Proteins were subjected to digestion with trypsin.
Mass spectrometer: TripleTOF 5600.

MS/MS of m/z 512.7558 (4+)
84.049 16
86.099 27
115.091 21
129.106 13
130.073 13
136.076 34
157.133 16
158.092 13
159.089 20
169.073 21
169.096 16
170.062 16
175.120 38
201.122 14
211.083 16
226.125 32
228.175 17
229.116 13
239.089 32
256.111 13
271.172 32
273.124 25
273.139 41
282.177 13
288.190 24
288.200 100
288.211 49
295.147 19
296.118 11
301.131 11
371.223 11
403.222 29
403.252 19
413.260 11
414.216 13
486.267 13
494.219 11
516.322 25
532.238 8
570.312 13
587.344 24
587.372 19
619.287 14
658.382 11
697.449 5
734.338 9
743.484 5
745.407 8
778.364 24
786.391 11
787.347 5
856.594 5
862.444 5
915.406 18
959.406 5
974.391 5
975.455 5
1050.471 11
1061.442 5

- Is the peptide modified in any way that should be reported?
  None.

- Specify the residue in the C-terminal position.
  Arginine, R.

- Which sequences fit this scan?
  #1 NWIDKEEYPQSAAIDLR (prob. 99%)

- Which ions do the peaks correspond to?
  86.099 = L/I immonium, 136.076 = Y immonium, 158.092 = y1-NH3, 159.089 = W immonium, 175.120 = y1, 201.122 = internal-ID-CO, 229.116 = internal-ID, 271.172 = y2-NH3, 273.139 = a2, 288.200 = y2, 301.131 = b2, 403.222 = y3, 414.216 = b3, 516.322 = y4, 570.312 = y5-NH3, 587.344 = y5, 658.382 = y6, 745.407 = y7, 786.391 = b6, 915.406 = b7, 1061.442 = b8-NH3

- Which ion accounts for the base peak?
  m/z 288.200 is y2: the last 2 residues (LR), charge 1+.

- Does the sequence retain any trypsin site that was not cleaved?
  Missed cleavage count: 1; located after K5.

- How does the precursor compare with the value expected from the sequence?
  The calculated value is m/z 512.7575, and the resulting error is -3.4 ppm.